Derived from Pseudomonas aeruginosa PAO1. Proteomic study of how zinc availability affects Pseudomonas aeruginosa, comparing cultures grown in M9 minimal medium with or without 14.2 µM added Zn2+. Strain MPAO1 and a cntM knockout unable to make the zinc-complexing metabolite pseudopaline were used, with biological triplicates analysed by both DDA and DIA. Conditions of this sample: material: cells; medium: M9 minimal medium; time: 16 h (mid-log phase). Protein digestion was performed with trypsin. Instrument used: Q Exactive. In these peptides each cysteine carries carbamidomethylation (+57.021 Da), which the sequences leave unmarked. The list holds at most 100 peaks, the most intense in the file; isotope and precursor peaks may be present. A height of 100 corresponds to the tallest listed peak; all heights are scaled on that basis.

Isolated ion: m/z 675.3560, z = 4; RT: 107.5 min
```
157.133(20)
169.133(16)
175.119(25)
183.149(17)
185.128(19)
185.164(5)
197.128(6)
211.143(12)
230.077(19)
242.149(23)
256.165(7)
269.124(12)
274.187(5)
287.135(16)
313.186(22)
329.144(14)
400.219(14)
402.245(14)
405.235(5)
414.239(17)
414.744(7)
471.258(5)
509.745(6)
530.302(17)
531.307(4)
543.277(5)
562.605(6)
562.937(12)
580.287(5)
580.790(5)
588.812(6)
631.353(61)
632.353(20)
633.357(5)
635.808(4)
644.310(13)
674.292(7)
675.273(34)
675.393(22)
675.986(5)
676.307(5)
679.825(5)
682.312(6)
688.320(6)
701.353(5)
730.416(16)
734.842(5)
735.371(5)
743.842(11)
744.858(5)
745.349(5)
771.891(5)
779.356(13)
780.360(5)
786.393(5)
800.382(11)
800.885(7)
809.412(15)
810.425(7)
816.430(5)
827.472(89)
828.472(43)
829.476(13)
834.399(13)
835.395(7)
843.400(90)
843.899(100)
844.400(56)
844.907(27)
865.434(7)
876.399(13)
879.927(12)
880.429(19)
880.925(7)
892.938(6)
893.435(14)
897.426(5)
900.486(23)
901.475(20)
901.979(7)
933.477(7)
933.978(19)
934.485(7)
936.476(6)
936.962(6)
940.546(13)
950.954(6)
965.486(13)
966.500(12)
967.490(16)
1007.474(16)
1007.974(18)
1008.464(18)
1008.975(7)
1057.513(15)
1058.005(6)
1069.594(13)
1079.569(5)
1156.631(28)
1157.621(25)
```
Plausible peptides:
1. AALQALQHPSM[Oxidation]QHLSELPVTQQVR: high, 98%
PTMs: oxidation on M11 | Bond coverage: 12 of 23 | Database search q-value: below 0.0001 | Measured neutral mass: 2697.395 Da | Residues the ladder does not order: A1-L3, Q4-H8, P9-L14
Assigned peaks: y1 (175.119); y2 (274.187); y3 (402.245); y4 (530.302); y5 (631.353); y6 (730.416); y7 (827.472); y7^2 (414.239); y8 (940.546); y9 (1069.594); y10 (1156.631); y16^2 (933.477); b3 (256.165); b14^2 (771.891); b16^2 (879.927); b17^2 (936.476); y7-H2O^2 (405.235); y16-CH4SO^2 (901.475); y18-NH3^2 (1057.513); b8-NH3 (816.430); int. ALQ (313.186); y7^2 M+1 (414.744); y4 M+1 (531.307); y5 M+1 (632.353); y5 M+2 (633.357); y7 M+1 (828.472); y7 M+2 (829.476); b16^2 M+1 (880.429); b16^2 M+2 (880.925); y16-CH4SO^2 M+1 (901.979)